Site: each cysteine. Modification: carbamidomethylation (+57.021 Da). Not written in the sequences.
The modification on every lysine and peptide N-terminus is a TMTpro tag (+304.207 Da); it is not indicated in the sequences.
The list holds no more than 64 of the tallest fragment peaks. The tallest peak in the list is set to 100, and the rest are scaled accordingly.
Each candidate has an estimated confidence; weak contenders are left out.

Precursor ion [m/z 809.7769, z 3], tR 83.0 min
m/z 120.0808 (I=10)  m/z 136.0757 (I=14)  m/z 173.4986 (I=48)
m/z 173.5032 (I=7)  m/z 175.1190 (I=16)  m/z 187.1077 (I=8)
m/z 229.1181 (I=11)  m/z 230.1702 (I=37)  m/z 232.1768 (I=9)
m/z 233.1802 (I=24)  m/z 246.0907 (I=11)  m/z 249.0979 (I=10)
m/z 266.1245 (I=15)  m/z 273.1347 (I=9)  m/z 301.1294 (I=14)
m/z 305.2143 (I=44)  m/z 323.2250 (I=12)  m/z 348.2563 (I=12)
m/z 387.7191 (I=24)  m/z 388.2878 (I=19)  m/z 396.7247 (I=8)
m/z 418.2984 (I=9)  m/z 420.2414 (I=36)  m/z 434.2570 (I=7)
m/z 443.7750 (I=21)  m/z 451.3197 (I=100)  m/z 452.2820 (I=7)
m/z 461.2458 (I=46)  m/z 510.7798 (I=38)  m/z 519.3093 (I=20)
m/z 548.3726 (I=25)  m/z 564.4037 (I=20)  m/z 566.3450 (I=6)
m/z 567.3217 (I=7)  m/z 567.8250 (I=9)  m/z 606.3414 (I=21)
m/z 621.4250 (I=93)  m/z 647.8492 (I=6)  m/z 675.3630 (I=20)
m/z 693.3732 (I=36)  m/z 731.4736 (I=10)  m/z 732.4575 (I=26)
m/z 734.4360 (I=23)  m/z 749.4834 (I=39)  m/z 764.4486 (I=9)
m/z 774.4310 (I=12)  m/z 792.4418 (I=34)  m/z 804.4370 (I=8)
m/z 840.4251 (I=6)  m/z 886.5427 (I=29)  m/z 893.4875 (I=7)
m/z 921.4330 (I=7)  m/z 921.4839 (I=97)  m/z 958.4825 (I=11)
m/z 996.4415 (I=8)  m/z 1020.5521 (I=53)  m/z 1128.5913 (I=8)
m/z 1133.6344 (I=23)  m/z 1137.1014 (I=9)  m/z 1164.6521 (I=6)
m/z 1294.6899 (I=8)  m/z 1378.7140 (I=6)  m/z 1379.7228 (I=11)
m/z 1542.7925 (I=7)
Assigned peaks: 136.0757 -> Y immonium, 187.1077 -> int(VS), 229.1181 -> int(VE), 246.0907 -> int(MN), 266.1245 -> int(HQ), 273.1347 -> int(YH-CO), 301.1294 -> int(YH), 305.2143 -> cleaved tag, 420.2414 -> b1, 443.7750 -> y5++, 451.3197 -> y1, 519.3093 -> b2, 564.4037 -> y2, 606.3414 -> b3, 621.4250 -> y3, 647.8492 -> y8++, 675.3630 -> b4-H2O, 693.3732 -> b4, 731.4736 -> y4-H2O, 732.4575 -> y4-NH3, 749.4834 -> y4, 764.4486 -> a5, 774.4310 -> b5-H2O, 792.4418 -> b5, 886.5427 -> y5, 893.4875 -> a6, 921.4839 -> b6, 1020.5521 -> b7, 1133.6344 -> b8, 1294.6899 -> y8, 1378.7140 -> b10
Assignment: DVSSVEVLMNYHQGLK
Est. probability: 0.99
Modifications: only the fixed ones | Share of listed intensity explained: 63% | Neutral mass: 2426.309 Da

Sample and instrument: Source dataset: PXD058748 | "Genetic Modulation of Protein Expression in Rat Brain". Taxonomy: Rattus norvegicus. Experimental condition: material: whole brain. Peptides were produced with trypsin as the protease. Recorded with HCD fragmentation (instrument: Orbitrap Fusion).